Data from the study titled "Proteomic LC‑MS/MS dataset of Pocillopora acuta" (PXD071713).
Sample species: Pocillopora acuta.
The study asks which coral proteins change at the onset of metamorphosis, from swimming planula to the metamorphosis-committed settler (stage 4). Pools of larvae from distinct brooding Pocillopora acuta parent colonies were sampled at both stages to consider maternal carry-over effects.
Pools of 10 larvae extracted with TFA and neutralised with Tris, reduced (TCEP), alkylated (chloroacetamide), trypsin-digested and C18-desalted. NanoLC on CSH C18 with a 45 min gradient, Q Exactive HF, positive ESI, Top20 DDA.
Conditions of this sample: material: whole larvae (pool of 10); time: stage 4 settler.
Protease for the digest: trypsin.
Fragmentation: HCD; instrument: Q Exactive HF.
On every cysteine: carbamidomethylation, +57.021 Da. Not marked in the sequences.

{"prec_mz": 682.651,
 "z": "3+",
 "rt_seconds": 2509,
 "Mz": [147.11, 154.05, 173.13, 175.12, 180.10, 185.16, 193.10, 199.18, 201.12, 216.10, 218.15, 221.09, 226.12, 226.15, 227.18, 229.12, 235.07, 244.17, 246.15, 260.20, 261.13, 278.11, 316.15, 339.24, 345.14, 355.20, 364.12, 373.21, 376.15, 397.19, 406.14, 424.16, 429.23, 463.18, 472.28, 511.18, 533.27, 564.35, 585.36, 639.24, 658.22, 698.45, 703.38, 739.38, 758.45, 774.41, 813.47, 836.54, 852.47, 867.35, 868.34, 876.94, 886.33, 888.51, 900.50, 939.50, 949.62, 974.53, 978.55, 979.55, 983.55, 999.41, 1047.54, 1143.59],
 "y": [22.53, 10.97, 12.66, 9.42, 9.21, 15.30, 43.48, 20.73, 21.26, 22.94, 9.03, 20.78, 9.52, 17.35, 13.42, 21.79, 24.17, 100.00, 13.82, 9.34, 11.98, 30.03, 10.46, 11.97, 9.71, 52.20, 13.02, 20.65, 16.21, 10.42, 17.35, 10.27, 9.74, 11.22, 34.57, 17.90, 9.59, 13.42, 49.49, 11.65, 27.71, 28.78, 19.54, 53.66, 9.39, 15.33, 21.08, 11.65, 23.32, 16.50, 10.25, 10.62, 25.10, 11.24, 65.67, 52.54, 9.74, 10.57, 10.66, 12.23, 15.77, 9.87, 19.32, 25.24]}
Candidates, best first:
1. SM[+15.9949]EYMIDLM[+15.9949]SDIIVEPK (strong, 95%)
Modified residues: oxidation on M2 and oxidation on M9
Calculated mass: 2044.9407 Da
Share of listed intensity explained: 53%
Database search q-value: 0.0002
Protein match: Choloylglycine hydrolase/NAAA C-terminal domain-containing protein (PMEA_00025239, A0AAU9XLN9)
Position in protein: 37-53
Neutral mass: 2044.931 Da
Peak labels: 244.17 y2; 900.50 y8; 355.20 y3-H2O; 585.36 y5; 472.28 y4; 698.45 y6; 658.22 b5; 1143.59 y10-NH3; 886.33 b7; 235.07 b2; 147.11 y1; 229.12 int. ID; 201.12 int. ID-CO; 813.47 y7; 373.21 y3; 1047.54 y9; 226.15 y2-H2O; 406.14 int. EYM-H2O; 376.15 int. DLM[+15.9949]; 983.55 y9-CH4SO; 364.12 b3; 261.13 int. LM[+15.9949]; 463.18 b4-CH4SO; 316.15 int. SDI; 424.16 int. EYM; 999.41 b8; 429.23 int. SDII
Likely interfering peptide: ILPIDDHVAVSIAGLTADAR, 3+, precursor 683.04. Ions: 175.12 y1; 227.18 b2; 246.15 y2; 533.27 y5; 703.38 y7; 774.41 y8; 974.53 b9